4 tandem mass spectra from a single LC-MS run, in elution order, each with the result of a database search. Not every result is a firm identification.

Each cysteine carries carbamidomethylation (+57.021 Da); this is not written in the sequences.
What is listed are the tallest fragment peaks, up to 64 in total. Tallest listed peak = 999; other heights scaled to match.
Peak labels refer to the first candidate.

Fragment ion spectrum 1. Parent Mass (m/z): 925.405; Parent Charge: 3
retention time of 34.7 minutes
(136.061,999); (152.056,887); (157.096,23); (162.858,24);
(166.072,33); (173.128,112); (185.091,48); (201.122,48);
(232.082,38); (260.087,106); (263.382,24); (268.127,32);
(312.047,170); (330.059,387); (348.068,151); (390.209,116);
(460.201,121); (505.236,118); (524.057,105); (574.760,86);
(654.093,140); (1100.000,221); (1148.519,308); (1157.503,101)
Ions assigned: 390.209 [y3 +QSR] | 505.236 [y4 +D] | 1148.519 [y10] | 574.760 [y10(2+)] | 201.122 [b2 +LS] | 460.201 [b5 +SGD] | 173.128 [a2] | 260.087 [int(SGD)]
Best hit: LSSGDPSTS(+79.97)PSLSQTTPSKDTDDQSR, long shot, 20%; LSSGDPSTSPSLSQTT(+79.97)PSKDTDDQSR, long shot, 15%; LSSGDPSTSPSLS(+79.97)QTTPSKDTDDQSR, long shot, 5%; LSSGDPSTSPS(+79.97)LSQTTPSKDTDDQSR, long shot, 5%
The doubt is over which residue is modified.
Precursor neutral mass: 2773.193 Da

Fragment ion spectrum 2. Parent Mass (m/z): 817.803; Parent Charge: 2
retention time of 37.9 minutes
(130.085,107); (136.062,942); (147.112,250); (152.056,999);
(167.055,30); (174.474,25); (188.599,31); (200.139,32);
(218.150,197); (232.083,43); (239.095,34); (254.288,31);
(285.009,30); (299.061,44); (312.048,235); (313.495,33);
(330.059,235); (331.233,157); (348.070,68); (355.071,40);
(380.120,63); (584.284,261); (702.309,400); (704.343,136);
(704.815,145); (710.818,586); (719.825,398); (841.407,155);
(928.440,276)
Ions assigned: 147.112 [y1 +K] | 218.150 [y2 +A] | 331.233 [y3 +L] | 704.343 [y6 +EED] | 841.407 [y7 +H] | 928.440 [y8 +S] | 130.085 [y1-17] | 200.139 [y2-18] | 584.284 [y11-98(2+)]
Best hit: SS(+79.97)DGS(+79.97)LSHEEDLAK, toss-up, 50%; S(+79.97)SDGS(+79.97)LSHEEDLAK, toss-up, 40%
The doubt is over which residue is modified.
Protein match: Liprin-alpha-1 (PPFIA1, Q13136)
Residues: 238-251
Taxon: Homo sapiens
Precursor neutral mass: 1633.591 Da

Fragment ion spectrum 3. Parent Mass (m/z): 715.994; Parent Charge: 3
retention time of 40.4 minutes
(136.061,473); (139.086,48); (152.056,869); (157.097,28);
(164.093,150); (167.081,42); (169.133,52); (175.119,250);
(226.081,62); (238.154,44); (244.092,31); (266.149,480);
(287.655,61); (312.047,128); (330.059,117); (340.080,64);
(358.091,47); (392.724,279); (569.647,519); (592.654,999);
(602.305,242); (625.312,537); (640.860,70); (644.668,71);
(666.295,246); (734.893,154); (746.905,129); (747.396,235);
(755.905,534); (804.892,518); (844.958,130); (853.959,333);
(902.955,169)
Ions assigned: 175.119 [y1 +R] | 287.655 [y4(2+) +RQD] | 392.724 [y6(2+) +PI] | 804.892 [y13(2+)] | 902.955 [y15(2+) +PV] | 602.305 [y15(3+)] | 640.860 [y11-98(2+)] | 755.905 [y13-98(2+)] | 853.959 [y15-98(2+)] | 244.092 [b3-98]
Best hit: SSS(+79.97)PVTELASRS(+79.97)PIRQDR, toss-up, 55%; S(+79.97)SSPVTELASRS(+79.97)PIRQDR, long shot, 15%; SSS(+79.97)PVTELAS(+79.97)RSPIRQDR, long shot, 10%; SS(+79.97)SPVTELASRS(+79.97)PIRQDR, long shot, 5%
The doubt is over which residue is modified.
Protein match: Serine/arginine repetitive matrix protein 2 (SRRM2, Q9UQ35)
Residues: 1101-1118
Taxon: Homo sapiens
Precursor neutral mass: 2144.960 Da

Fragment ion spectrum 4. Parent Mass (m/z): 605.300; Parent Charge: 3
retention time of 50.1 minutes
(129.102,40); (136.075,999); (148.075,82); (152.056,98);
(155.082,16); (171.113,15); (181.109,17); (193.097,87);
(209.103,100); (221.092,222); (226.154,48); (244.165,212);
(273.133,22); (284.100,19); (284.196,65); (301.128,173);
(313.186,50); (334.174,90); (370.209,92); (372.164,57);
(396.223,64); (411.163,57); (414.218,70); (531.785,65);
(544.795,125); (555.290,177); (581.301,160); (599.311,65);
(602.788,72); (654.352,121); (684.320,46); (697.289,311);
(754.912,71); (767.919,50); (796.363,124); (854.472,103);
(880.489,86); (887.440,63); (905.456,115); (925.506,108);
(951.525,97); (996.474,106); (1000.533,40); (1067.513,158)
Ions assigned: 244.165 [y2 +PK] | 411.163 [y3 +S(+79.97)] | 697.289 [y6 +GQT] | 796.363 [y7 +V] | 996.474 [y9 +SL] | 1067.513 [y10 +A] | 602.788 [y11(2+) +H] | 684.320 [y12(2+) +Y] | 221.092 [b2 +YG] | 334.174 [b3 +L] | 905.456 [b8] | 129.102 [y1-18] | 226.154 [y2-18] | 313.186 [y3-98] | 599.311 [y6-98] | 887.440 [b8-18] | 193.097 [a2] | 171.113 [int(GL)] | 181.109 [int(HA-28)] | 209.103 [int(HA)] | 273.133 [int(YH-28)] | 284.196 [int(GLI)] | 301.128 [int(YH)] | 372.164 [int(YHA)] | 136.075 [imm. Y]
Best hit: YGLIYHASLVGQTS(+79.97)PK, near certain, 99%
Elemental formula: C80H125N20O26P
Calculated monoisotopic mass: 1812.8812 Da
Matched intensity: 67%
Protein match: Nucleolar protein 58 (NOP58, Q9Y2X3)
Residues: 338-353
Taxon: Homo sapiens
Precursor neutral mass: 1812.878 Da

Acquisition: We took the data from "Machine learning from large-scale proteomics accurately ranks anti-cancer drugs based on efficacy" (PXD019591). The biological material was derived from Homo sapiens. Proteins were proteolysed with trypsin. Measured on Q Exactive Plus.